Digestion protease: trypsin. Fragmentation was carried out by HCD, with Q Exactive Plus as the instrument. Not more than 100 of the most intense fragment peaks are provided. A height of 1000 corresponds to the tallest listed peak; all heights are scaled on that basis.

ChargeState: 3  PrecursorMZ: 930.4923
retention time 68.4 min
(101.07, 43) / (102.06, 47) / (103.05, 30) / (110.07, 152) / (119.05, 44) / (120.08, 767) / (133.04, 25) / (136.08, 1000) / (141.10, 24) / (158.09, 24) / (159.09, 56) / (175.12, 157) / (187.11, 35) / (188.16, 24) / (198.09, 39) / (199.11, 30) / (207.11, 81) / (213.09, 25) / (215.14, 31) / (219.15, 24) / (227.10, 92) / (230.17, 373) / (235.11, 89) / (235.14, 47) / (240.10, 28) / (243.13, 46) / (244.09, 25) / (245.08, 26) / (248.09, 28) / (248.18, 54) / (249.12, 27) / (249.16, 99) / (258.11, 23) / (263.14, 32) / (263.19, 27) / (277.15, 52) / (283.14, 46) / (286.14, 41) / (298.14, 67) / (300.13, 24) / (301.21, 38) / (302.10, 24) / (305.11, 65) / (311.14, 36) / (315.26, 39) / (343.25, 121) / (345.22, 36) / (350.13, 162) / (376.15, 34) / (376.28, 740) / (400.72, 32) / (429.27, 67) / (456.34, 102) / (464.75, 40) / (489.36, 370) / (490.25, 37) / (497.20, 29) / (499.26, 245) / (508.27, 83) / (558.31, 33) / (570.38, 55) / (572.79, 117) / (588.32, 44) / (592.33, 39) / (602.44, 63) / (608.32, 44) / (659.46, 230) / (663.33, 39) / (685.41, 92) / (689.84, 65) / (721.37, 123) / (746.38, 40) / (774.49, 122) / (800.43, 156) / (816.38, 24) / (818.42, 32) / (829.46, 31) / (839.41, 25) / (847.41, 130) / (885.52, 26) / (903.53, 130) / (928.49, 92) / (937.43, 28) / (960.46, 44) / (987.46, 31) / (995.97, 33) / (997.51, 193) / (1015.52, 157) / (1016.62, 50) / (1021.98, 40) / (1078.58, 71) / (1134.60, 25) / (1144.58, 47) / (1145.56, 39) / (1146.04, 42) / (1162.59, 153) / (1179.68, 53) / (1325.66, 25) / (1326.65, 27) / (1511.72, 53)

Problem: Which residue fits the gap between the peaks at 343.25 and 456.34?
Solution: The difference is 113.09, which corresponds to leucine or isoleucine (L/I), residue mass 113.08.

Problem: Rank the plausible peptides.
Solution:
1. [TMT6plex]-IINDDQSFYADVYLEDGLIK[TMT6plex] (99%)

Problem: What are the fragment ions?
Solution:
  376.28 y1
  489.36 y2
  602.44 y3
  659.46 y4
  774.49 y5
  903.53 y6
  1016.62 y7
  1179.68 y8
  343.25 b1
  456.34 b2
  570.38 b3
  685.41 b4
  800.43 b5
  928.49 b6
  1015.52 b7
  1162.59 b8
  1325.66 b9
  1511.72 b11
  885.52 y6-H2O
  997.51 b7-H2O
  1144.58 b8-H2O
  1145.56 b8-NH3
  315.26 a1
  1134.60 a8
  207.11 int SF-CO
  215.14 int LE-CO
  235.11 int SF
  235.14 int VY-CO
  243.13 int LE
  244.09 int DQ
  245.08 int ED
  249.16 int YL-CO
  263.14 int VY
  277.15 int YL
  283.14 int FY-CO
  286.14 int ADV
  302.10 int EDG
  311.14 int FY
  350.13 int YAD
  497.20 int FYAD
  101.07 imm(Q)
  102.06 imm(E)
  120.08 imm(F)
  136.08 imm(Y)
  230.17 whole tag
  1326.65 b9 M+1

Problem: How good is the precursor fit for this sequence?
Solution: Calculated m/z 930.4932 implies an error of -0.9 ppm.

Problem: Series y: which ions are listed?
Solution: y1, y2, y3, y4, y5, y6, y7 and y8.

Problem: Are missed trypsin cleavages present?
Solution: Missed sites: 0.

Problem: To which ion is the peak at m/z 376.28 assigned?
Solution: m/z: 376.28 | Ion: y1 | Description: the last residue (K), charge 1+